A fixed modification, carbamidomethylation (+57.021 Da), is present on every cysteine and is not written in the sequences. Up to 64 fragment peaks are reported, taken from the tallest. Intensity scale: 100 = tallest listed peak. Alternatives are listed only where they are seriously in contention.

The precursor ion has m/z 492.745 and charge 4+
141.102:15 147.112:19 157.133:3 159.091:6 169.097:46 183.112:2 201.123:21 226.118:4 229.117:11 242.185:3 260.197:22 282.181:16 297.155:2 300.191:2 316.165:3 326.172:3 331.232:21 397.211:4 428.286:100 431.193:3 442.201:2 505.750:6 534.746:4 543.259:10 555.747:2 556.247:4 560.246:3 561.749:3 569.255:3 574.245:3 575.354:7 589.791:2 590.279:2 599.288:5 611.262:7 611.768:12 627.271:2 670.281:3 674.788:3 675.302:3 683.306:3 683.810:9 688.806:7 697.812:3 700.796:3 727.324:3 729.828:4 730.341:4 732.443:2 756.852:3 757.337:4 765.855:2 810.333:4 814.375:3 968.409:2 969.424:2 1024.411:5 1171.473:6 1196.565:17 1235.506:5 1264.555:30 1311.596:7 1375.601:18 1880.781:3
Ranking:
1. LDIPAFDWPQATFPALK with a calcium ion in place of two protons (+37.947 Da); the site is not settled (confidence 0.90)
Measured neutral mass: 1966.951 Da
Assignments:
141.102 internal PA-CO
147.112 y1
159.091 imm. W
169.097 internal PA
201.123 a2
226.118 internal PQ
229.117 b2
242.185 y2-H2O
260.197 y2
282.181 internal IPA
297.155 internal PQA
316.165 internal PAF
326.172 internal DIP
331.232 y3
428.286 y4
575.354 y5
756.852 y13-NH3 2+
810.333 b7
1311.596 y11
1375.601 b12-H2O

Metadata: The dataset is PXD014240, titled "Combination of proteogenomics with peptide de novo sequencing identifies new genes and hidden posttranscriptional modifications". Taxon: Sordaria macrospora. Conditions of this sample: strain: R19027 (wild type); genotype: wild type; genome: PRJNA391581; material: mycelium; time: 7 days; medium: BMM liquid medium; method: trypsin digestion, pH 8. The protease here was trypsin.